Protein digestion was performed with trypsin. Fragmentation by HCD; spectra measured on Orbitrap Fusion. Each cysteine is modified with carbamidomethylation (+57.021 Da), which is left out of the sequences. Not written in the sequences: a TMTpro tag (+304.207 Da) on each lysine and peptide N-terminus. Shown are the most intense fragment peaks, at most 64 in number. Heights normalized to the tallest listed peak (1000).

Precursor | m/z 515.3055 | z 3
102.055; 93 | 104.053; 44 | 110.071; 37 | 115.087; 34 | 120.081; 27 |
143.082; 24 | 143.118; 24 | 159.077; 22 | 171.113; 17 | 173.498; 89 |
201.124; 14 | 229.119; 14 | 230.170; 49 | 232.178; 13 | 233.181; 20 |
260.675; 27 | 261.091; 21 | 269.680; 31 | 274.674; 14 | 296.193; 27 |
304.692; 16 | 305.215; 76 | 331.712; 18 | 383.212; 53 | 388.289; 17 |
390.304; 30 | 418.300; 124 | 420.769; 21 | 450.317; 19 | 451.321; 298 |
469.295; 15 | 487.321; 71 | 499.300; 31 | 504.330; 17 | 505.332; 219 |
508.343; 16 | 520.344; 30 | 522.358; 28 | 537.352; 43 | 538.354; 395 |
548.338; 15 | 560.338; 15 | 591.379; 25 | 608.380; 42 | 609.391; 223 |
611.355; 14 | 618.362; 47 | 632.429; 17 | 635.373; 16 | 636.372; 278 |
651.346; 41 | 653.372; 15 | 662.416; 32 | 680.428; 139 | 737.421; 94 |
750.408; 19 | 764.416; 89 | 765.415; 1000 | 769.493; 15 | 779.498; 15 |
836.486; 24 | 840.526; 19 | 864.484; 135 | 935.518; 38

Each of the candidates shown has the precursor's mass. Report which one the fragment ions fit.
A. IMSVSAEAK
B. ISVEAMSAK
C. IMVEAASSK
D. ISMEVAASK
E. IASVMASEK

D
The b and y ions that match come to 4 for A, 6 for B, 4 for C, 12 for D and 2 for E.

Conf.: firm
Assigned peaks: {"451.321": "y1", "538.354": "y2", "269.680": "y2²⁺", "609.391": "y3", "680.428": "y4", "779.498": "y5", "418.300": "b1", "505.332": "b2", "636.372": "b3", "765.415": "b4", "864.484": "b5", "935.518": "b6", "520.344": "y2-H2O", "260.675": "y2-H2O²⁺", "591.379": "y3-H2O", "296.193": "y3-H2O²⁺", "662.416": "y4-H2O", "331.712": "y4-H2O²⁺", "487.321": "b2-H2O", "618.362": "b3-H2O", "390.304": "a1", "608.380": "a3", "737.421": "a4", "836.486": "a5", "115.087": "int(AA-CO)", "143.082": "int(AA)", "143.118": "int(VA-CO)", "159.077": "int(AS)", "171.113": "int(VA)", "201.124": "int(EV-CO)", "229.119": "int(EV)", "261.091": "int(ME)", "102.055": "immonium E", "104.053": "immonium M", "305.215": "tag ion"}